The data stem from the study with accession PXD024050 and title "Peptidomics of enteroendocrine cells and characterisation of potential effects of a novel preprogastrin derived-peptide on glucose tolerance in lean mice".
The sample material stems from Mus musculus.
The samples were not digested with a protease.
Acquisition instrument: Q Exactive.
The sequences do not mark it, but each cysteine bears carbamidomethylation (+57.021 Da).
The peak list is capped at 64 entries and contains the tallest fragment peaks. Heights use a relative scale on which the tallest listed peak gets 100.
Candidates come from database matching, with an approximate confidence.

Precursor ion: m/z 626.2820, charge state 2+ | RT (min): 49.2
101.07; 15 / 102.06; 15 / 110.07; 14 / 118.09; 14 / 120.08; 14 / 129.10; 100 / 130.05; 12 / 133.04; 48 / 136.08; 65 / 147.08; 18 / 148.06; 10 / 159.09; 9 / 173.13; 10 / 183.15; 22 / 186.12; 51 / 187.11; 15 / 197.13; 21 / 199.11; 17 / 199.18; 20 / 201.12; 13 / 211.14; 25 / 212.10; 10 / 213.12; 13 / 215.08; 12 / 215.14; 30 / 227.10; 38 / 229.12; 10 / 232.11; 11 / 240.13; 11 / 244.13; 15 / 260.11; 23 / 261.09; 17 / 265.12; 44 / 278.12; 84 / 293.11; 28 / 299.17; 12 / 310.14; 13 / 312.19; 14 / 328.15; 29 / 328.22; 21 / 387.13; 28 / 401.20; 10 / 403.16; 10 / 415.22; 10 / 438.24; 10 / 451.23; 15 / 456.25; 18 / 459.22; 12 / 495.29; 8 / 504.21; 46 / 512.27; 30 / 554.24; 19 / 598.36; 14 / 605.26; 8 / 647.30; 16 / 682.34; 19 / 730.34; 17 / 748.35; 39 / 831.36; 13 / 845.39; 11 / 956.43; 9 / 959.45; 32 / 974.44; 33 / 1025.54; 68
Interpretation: YEKPETPECV
Estimated confidence: 0.99
Other possibilities: none in contention
Chemical formula: C54H82N12O20S
Theoretical neutral mass: 1250.5489 Da
Precursor mass error: +0.4 ppm
Matched intensity: 45%
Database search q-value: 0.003
Observed mass: 1250.549 Da
Residues the ladder does not order: Y1-E2, P4-E5
Explained peaks: {"y1": 118.09, "y2": 278.12, "y4": 504.21, "y5": 605.26, "y7": 831.36, "y8": 959.45, "b2": 293.11, "b5": 647.30, "b6": 748.35, "b7": 845.39, "b8": 974.44, "y2-H2O": 260.11, "b6-H2O": 730.34, "b8-H2O": 956.43, "a2": 265.12, "int PET-H2O": 310.14, "int PET": 328.15, "int PEC": 387.13, "int KPET": 456.25, "int PETPE": 554.24, "immonium E": 102.06, "immonium C(cam)": 133.04, "immonium Y": 136.08}